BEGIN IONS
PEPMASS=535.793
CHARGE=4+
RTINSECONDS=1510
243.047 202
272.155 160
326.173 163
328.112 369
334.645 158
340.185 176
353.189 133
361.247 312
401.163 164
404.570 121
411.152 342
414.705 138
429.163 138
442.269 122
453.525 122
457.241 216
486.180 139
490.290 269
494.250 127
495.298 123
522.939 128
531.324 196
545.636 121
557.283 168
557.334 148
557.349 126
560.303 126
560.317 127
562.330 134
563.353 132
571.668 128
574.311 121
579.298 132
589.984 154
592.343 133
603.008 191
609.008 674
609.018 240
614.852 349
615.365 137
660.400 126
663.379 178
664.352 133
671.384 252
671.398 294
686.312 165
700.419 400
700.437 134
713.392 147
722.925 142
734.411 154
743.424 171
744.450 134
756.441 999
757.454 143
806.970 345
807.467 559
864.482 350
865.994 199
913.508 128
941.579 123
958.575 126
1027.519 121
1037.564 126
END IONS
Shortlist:
* TVDPDTGIIDRKEPLETLK: 99%
Modified residues: none | Formula: C93H158N24O33 | Calculated monoisotopic mass: 2139.1423 Da | Share of listed intensity explained: 42% | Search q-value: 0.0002 | Organism: Mus musculus | Neutral mass: 2139.143 Da | Residues whose order the peaks leave open: T1-D3, R11-E13, P14-L15, T17-K19
Peaks accounted for:
* 756.441 = y13 2+
* 609.008 = y16 3+
* 807.467 = y14 2+ isotope
* 700.419 = y6
* 328.112 = DPD internal
* 864.482 = y15 2+
* 614.852 = y10 2+
* 806.970 = y14 2+
* 361.247 = y3
* 490.290 = y4
* 671.384 = y11 2+
* 340.185 = EPL internal
* 686.312 = b7
* 557.334 = y9 2+
* 429.163 = DPDT internal

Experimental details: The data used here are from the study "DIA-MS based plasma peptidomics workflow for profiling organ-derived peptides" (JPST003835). Sample source (organism): Mus musculus. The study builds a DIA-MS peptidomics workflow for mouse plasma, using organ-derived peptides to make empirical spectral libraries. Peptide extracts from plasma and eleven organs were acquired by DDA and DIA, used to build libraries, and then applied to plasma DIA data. The sample: material: kidney; extract: endogenous peptide extract. Keep in mind that nobody digested this sample with a protease before measuring it. Mass spectrometer used: timsTOF HT.